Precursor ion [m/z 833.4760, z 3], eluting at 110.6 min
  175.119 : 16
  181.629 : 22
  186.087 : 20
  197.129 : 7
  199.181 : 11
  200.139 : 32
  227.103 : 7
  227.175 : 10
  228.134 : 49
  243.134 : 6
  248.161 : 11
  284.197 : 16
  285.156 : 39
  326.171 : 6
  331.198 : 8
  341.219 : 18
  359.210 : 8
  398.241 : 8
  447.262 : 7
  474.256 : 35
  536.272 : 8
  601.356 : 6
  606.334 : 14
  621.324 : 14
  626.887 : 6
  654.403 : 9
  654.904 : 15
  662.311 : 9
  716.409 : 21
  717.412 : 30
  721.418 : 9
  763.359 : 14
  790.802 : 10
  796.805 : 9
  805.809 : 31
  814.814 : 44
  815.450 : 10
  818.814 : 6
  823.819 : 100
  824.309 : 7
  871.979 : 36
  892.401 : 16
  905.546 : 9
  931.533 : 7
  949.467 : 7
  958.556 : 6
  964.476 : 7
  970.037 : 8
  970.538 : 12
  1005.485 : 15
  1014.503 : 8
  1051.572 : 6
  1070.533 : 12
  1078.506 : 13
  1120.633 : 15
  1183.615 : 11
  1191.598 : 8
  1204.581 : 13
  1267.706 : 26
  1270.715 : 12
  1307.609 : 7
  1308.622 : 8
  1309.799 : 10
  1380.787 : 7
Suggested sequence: ILGLYPVPLDFPEIPHGVPLPSK 90%
Mods: none | Chemical formula: C122H188N26O30 | Mass error: +3.1 ppm | Explained intensity: 13% | Cleavages seen: 8 of 22 | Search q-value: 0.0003 | Organism: Cricetulus griseus | Observed mass: 2497.406 Da | Stretches of unproven order: P6-V7, P8-F11, P12-I14, P15-L20, P21-K23
Annotated peaks: y3+ 331.198; y9+ 931.533; y12+ 1270.715; y16++ 871.979; y18++ 970.037; y19++ 1051.572; b2+ 227.175; b3+ 284.197; b18-H2O++ 970.538; a2+ 199.181
Apparently also in the isolation window: ANVIFNTALGTIFGVK (2+), giving b2+ 186.087; b3+ 285.156; b4+ 398.241; y9+ 905.546; y11+ 1120.633; y12+ 1267.706; y13+ 1380.787

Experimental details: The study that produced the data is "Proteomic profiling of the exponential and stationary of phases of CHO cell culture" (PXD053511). The sample was prepared from Cricetulus griseus. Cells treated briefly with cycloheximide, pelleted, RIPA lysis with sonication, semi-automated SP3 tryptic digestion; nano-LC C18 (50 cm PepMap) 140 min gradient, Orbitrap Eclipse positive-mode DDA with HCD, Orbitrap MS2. The sample: strain: CHO-K1GS (non-antibody producing); material: cell pellet; medium: CD FortiCHO with 4 mM L-glutamine; treatment: cycloheximide before harvest; dose: 100 µg/ml for 5 min; time: 96 h (exponential phase). Protease: trypsin. Run on Orbitrap Eclipse, fragmented with HCD.